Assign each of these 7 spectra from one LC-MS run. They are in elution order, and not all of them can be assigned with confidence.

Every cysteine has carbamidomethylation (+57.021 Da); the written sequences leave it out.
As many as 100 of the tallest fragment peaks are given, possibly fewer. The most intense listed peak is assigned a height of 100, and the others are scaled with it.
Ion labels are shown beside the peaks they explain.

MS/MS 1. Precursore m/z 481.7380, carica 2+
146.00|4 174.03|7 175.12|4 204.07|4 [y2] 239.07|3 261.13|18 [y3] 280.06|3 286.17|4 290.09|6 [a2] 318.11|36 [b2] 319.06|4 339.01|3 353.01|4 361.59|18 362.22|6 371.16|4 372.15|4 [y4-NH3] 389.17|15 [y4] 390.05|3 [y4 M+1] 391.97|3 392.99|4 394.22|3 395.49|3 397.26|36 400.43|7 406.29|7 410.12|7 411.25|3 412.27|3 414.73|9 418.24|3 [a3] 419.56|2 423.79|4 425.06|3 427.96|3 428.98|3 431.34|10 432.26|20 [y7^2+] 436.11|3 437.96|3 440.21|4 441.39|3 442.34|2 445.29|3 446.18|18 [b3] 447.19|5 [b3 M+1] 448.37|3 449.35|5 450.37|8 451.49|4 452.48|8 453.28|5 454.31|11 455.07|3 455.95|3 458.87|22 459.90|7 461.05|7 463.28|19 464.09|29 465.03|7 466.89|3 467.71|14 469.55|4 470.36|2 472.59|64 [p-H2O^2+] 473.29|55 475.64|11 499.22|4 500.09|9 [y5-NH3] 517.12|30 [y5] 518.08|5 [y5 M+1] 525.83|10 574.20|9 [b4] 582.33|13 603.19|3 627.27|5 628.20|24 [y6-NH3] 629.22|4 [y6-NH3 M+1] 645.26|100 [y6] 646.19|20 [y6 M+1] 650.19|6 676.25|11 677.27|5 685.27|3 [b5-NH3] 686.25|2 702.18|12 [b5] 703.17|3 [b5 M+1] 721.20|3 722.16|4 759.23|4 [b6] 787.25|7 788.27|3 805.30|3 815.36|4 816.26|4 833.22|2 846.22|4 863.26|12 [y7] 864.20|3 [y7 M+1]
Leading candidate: VW[+31.9898]QQQGGK
Confidence: 90%
Monoisotopic mass: 961.4617 Da; Matched intensity: 46%

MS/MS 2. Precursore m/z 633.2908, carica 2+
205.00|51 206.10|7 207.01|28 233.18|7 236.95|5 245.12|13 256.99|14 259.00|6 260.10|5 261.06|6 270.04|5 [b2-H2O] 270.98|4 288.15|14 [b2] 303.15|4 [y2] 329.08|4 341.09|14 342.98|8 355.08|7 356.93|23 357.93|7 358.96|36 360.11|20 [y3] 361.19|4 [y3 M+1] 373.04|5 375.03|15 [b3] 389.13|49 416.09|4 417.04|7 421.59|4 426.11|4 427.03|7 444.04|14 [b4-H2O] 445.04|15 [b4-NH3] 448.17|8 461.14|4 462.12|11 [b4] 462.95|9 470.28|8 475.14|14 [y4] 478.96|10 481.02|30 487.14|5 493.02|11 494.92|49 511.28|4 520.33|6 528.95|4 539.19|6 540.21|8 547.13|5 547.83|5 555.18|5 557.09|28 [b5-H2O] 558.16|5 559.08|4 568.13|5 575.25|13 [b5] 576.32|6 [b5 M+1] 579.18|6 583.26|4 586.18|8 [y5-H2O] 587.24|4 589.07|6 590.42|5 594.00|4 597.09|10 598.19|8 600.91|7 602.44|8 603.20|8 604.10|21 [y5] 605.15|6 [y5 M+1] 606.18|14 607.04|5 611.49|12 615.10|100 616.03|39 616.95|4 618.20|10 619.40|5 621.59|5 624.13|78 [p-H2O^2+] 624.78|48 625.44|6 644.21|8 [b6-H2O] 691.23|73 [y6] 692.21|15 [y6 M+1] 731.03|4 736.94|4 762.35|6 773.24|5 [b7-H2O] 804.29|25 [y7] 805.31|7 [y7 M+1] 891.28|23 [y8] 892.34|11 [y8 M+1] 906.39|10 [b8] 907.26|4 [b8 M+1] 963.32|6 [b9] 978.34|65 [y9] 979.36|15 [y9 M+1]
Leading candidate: [+26.0157]-FNSSLSEDGQR
Confidence: 80%

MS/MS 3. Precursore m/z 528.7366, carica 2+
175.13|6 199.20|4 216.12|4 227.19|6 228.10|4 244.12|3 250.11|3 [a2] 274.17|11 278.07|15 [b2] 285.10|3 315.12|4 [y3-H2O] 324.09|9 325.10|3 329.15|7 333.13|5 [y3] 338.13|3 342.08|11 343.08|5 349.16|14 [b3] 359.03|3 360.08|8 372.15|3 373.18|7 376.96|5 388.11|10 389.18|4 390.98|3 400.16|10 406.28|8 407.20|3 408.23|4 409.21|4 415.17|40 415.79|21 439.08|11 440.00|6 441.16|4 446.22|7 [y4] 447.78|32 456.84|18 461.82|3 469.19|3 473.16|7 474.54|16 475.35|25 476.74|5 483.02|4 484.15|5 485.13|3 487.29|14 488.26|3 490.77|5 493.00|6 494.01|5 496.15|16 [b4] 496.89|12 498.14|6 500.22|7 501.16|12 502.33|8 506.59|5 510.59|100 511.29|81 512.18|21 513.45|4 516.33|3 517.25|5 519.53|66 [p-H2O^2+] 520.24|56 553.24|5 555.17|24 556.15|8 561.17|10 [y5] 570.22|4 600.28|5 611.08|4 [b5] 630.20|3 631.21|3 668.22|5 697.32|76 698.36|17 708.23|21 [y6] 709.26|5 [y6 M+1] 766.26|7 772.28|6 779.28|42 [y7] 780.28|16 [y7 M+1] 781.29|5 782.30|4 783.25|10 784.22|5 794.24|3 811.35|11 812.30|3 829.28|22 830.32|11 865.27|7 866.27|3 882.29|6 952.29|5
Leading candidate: NM[+31.9898]AFDLGEK
Confidence: 85%
Monoisotopic mass: 1055.4594 Da; Matched intensity: 19%

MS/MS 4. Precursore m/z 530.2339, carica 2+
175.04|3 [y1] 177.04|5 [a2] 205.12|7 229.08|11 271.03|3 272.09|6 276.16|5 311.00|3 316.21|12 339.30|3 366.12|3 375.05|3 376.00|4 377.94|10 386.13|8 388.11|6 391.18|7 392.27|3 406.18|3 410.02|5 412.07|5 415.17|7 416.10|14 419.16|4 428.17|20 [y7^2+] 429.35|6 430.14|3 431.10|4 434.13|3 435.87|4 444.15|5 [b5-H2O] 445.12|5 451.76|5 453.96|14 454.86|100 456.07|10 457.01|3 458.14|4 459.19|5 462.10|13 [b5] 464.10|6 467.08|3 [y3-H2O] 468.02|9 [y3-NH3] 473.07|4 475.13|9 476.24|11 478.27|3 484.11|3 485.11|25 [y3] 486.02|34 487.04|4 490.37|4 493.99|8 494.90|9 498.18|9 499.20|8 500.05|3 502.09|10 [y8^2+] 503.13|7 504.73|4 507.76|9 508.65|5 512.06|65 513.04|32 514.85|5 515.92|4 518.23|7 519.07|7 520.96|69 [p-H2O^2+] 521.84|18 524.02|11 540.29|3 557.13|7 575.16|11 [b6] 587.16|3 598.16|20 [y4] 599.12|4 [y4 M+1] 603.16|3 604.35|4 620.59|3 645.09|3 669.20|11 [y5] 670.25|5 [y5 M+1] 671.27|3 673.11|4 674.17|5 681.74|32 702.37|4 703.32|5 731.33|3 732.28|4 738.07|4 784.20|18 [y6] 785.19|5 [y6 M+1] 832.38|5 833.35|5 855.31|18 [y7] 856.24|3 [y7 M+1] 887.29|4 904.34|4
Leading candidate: GFADAIM[+31.9898]M[+15.9949]R
Confidence: 90%
Monoisotopic mass: 1058.4525 Da; Matched intensity: 27%

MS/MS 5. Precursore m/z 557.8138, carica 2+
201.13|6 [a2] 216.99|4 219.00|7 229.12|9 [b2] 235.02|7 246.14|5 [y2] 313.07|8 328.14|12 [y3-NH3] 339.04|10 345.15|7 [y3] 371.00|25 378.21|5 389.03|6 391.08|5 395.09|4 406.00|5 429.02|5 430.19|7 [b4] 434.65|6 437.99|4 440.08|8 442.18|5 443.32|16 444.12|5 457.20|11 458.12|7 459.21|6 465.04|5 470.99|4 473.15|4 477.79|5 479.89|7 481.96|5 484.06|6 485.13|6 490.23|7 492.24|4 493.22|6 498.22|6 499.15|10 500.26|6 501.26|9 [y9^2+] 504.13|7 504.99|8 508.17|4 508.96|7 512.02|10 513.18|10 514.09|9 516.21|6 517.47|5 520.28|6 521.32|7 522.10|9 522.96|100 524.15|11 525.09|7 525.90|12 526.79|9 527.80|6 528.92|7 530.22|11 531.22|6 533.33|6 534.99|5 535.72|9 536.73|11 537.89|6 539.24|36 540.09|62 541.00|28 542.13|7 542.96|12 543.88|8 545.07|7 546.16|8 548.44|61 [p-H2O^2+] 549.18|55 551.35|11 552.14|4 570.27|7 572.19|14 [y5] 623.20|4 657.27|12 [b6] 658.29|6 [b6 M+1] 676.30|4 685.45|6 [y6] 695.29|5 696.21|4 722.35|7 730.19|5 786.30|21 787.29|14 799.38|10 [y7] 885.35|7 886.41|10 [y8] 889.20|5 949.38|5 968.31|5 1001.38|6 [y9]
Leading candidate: LN[+0.9840]SNLNLVAR
Confidence: 98%
Monoisotopic mass: 1113.6142 Da; Matched intensity: 17%

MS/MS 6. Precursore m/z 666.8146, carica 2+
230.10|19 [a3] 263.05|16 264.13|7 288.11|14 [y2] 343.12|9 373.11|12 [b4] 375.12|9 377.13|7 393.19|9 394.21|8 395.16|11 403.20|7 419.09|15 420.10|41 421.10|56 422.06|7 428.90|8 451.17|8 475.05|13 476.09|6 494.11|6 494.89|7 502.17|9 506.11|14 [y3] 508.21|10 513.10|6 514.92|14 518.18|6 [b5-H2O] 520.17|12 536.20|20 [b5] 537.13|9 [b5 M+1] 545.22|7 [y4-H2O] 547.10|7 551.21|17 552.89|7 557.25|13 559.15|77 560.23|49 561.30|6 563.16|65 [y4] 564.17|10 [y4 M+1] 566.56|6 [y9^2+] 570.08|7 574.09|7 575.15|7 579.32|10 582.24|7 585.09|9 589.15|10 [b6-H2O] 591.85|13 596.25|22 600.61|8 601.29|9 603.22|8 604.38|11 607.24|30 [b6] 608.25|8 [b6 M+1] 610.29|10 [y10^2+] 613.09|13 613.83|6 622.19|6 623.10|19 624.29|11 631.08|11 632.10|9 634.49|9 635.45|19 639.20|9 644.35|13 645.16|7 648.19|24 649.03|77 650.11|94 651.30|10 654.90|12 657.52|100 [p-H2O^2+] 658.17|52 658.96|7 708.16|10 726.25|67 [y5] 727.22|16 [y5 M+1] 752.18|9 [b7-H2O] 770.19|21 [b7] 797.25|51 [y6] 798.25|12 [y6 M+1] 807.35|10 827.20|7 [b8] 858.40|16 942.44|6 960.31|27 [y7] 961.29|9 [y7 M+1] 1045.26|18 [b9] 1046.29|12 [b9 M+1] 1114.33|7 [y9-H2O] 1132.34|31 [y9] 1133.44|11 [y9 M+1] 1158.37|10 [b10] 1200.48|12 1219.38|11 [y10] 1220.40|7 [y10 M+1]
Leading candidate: ISGDYAYGW[+31.9898]LR
Confidence: 90%
Monoisotopic mass: 1331.6146 Da; Matched intensity: 39%

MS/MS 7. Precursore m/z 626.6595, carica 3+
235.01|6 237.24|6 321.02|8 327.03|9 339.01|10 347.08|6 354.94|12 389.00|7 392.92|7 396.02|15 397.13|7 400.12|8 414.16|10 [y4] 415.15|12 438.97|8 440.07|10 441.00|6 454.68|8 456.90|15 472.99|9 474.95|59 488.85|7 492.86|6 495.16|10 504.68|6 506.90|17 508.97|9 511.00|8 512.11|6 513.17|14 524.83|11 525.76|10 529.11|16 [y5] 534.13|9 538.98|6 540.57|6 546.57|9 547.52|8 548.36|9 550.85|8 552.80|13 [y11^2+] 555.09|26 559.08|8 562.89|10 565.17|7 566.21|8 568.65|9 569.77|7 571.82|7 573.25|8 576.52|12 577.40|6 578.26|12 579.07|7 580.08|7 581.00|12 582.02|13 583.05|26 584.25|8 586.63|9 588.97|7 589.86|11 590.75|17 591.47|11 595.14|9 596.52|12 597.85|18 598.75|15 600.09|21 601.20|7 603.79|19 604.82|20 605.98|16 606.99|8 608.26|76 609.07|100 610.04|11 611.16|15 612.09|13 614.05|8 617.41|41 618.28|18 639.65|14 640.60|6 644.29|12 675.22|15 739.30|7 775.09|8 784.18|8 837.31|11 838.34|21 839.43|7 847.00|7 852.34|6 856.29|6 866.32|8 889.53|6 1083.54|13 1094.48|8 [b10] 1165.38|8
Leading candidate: N[+0.9840]AEFLQAYGVAIADGPLK
Confidence: 50%
Also possible: NAEFLQ[+0.9840]AYGVAIADGPLK [5%]
The peaks do not settle the modification site.

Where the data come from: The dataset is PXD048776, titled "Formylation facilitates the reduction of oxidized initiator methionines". The sample was obtained from Escherichia coli. The study asks how formylation or acetylation of initiator methionines affects their oxidation and their enzymatic reduction by methionine sulfoxide reductases. These two runs appear to be in vitro assays of a formylated MobB N-terminal substrate reduced by MsrA or by MsrB. Experimental condition: method: C18 nanoLC, Orbitrap Fusion Lumos, positive mode, DDA CID. The protein sample was treated with trypsin for digestion. Precursors were fragmented using CID. Fragments were measured at unit resolution, so match them within 0.5 m/z.